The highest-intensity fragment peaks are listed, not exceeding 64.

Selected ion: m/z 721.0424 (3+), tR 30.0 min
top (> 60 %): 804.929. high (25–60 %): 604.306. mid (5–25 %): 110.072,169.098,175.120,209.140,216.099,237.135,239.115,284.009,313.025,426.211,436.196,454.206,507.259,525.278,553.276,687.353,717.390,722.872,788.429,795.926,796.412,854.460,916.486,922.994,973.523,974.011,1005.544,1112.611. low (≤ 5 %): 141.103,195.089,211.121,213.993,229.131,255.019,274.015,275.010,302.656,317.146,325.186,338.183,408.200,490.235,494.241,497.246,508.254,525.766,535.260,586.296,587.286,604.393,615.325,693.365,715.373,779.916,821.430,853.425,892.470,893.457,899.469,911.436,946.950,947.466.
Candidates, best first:
- SQTHVPNREPVQALPSSASR [very strong]
PTMs: none; Precursor mass error: +0.8 ppm
Fragment ions:
110.072 → immonium H
175.120 → y1
209.140 → internal HV-CO
211.121 → internal TH-CO
216.099 → b2
237.135 → internal HV
239.115 → internal TH
302.656 → y6²⁺
317.146 → b3
325.186 → internal PVQ
338.183 → internal THV
426.211 → a4
436.196 → b4-H2O
454.206 → b4
497.246 → internal PNRE
507.259 → y5
525.278 → a5
535.260 → b5-H2O
553.276 → b5
586.296 → y6-H2O
587.286 → y6-NH3
604.306 → y6
687.353 → b12²⁺
715.373 → prec-NH3³⁺
717.390 → y7
722.872 → b13²⁺
788.429 → y8
795.926 → y15-H2O²⁺
796.412 → y15-NH3²⁺
804.929 → y15²⁺
854.460 → y16²⁺
899.469 → y9-NH3
916.486 → y9
922.994 → y17²⁺
973.523 → y18²⁺
1112.611 → y11

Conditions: Sample from Homo sapiens. For digestion, trypsin was used. Tandem mass spectra were obtained by HCD.